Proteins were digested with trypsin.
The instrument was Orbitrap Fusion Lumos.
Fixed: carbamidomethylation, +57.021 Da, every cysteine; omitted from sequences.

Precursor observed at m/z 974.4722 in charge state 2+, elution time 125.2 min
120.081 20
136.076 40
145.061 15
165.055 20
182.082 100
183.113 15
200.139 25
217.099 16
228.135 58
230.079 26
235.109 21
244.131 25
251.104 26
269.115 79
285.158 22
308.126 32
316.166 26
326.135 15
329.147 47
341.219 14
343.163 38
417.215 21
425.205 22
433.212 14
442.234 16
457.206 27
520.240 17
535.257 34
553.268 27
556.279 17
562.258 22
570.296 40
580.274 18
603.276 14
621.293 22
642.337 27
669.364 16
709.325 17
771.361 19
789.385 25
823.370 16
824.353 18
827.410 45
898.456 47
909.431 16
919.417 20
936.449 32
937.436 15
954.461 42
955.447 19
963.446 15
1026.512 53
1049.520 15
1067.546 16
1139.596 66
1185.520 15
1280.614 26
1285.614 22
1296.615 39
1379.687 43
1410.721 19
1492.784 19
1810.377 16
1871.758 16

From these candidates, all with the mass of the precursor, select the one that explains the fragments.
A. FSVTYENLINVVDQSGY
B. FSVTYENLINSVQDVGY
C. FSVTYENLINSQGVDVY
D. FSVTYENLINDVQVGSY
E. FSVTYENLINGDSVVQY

D, that is, FSVTYENLINDVQVGSY.

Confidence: almost certain, 99%
Peak identities:
120.081: imm. F
136.076: imm. Y
145.061: internal GS
182.082: y1
200.139: internal NL-CO
217.099: b2-H2O
228.135: internal NL
230.079: internal ND
235.109: b2
244.131: internal VGS
251.104: y2-H2O
269.115: y2
285.158: internal QVG
308.126: y3-H2O
316.166: b3-H2O
326.135: y3
329.147: internal NDV
341.219: internal NLI
343.163: internal IND
417.215: b4-H2O
425.205: y4
442.234: internal INDV
457.206: internal NDVQ
520.240: internal YENL
535.257: y5-H2O
553.268: y5
580.274: b5-H2O
709.325: b6-H2O
823.370: b7-H2O
824.353: b7-NH3
936.449: b8-H2O
937.436: b8-NH3
954.461: b8
1067.546: b9
1296.615: b11